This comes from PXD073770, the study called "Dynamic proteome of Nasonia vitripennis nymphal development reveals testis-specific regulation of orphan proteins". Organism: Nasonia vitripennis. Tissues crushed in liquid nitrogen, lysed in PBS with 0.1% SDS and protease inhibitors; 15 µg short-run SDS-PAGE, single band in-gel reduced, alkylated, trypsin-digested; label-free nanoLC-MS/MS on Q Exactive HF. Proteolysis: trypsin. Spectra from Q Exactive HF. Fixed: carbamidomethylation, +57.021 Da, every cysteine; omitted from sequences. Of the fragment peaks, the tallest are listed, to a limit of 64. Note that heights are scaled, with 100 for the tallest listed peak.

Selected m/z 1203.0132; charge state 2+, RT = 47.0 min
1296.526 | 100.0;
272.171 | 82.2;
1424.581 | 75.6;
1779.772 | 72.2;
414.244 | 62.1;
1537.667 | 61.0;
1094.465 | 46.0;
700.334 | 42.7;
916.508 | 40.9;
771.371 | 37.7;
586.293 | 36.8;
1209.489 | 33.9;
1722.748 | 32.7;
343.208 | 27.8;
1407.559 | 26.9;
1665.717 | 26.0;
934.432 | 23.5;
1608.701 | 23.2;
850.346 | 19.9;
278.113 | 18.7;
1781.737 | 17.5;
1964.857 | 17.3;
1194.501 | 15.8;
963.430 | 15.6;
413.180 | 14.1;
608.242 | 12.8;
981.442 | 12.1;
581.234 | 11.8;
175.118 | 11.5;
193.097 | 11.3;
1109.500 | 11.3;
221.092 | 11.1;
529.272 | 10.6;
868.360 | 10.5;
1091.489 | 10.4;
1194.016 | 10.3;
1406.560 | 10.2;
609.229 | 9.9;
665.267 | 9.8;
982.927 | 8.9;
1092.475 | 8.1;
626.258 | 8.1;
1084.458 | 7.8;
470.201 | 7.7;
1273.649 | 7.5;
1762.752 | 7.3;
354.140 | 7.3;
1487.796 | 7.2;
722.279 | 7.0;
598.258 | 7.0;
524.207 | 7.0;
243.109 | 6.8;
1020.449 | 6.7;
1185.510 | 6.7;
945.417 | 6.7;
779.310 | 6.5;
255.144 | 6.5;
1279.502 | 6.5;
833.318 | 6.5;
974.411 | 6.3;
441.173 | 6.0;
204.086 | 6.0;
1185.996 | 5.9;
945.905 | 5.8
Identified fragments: 175.118: y1; 272.171: y2; 343.208: y3; 414.244: y4; 529.272: y5; 586.293: y6; 700.334: y7; 771.371: y8; 934.432: y9; 1094.465: y10; 1209.489: y11; 1296.526: y12; 1424.581: y13; 1537.667: y14; 1608.701: y15; 1665.717: y16; 1722.748: y17; 1779.772: y18; 1964.857: y20; 982.927: y20++; 221.092: b2; 278.113: b3; 441.173: b4; 626.258: b6; 868.360: b10; 981.442: b11; 1109.500: b12; 255.144: y2-NH3; 1279.502: y12-NH3; 1406.560: y13-H2O; 1407.559: y13-NH3; 1762.752: y18-NH3; 945.417: y19-H2O++; 945.905: y19-NH3++; 974.411: y20-NH3++; 1084.458: y22-NH3++; 608.242: b6-H2O; 609.229: b6-NH3; 665.267: b7-H2O; 779.310: b9-H2O; 850.346: b10-H2O; 963.430: b11-H2O; 1091.489: b12-H2O; 1092.475: b12-NH3; 193.097: a2; 413.180: a4; 598.258: a6; 1194.016: precursor-H2O++; 1194.501: precursor-NH3++; 243.109: int(GQG)
Rank 1: GYGYGQGGGALQSDCYANGDAAPR
Reliability: almost certain, 99%
Mods: only the fixed ones
Elemental formula: C100H145N31O37S
Theoretical neutral mass: 2404.0138 Da
Mass error: -0.8 ppm
Precursor neutral mass: 2404.012 Da
Residues the ladder does not order: G1-Y2, G5-Q6